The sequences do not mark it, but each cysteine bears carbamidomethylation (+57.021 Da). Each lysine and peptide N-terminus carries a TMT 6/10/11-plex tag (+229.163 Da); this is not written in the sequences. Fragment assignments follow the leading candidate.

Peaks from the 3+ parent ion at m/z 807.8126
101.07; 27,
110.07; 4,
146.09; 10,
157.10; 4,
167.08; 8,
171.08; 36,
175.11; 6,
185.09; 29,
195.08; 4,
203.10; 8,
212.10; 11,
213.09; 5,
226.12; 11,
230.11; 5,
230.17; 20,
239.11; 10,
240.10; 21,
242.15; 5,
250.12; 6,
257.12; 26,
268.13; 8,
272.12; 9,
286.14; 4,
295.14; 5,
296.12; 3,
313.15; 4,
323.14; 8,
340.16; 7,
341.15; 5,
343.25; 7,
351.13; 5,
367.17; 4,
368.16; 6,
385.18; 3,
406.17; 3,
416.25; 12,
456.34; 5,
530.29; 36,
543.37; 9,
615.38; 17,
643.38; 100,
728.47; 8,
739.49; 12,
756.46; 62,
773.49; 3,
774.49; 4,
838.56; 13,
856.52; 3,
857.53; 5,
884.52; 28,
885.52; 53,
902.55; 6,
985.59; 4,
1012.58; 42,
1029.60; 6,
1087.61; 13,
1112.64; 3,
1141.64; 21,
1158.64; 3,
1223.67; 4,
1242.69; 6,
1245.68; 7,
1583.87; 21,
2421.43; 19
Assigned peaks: {"immonium Q": 101.07, "y12": 1583.87, "whole tag": 230.17, "p": 2421.43, "b6": 838.56, "y7": 1087.61, "b5": 739.49, "b3": 543.37, "y9": 1245.68, "b1": 343.25, "b2": 456.34, "y8": 1158.64}
Proposed sequence: LLSPVVPQISAPQSNKER
Est. probability: 90%
Not ruled out: none found
Elemental formula: C102[13C]8H187N27[15N]2O31 | Precursor error: +0.1 ppm | Backbone bonds with an ion: 8 of 17 | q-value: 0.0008 | From protein: Nuclear pore complex protein Nup93 (NUP93, Q8N1F7) | Location: 645-662 | Taxon: Homo sapiens | Measured neutral mass: 2420.416 Da

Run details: Taxonomy: Homo sapiens. Sample details: material: esophageal biopsy; multiplexed: Barrett's esophagus, paired adjacent normal and non-Barrett's control biopsies. Proteins were digested with trypsin. Measurements were performed with Q Exactive HF-X as the instrument. Fragment peaks have been charge-reduced to 1+ wherever their charge could be determined.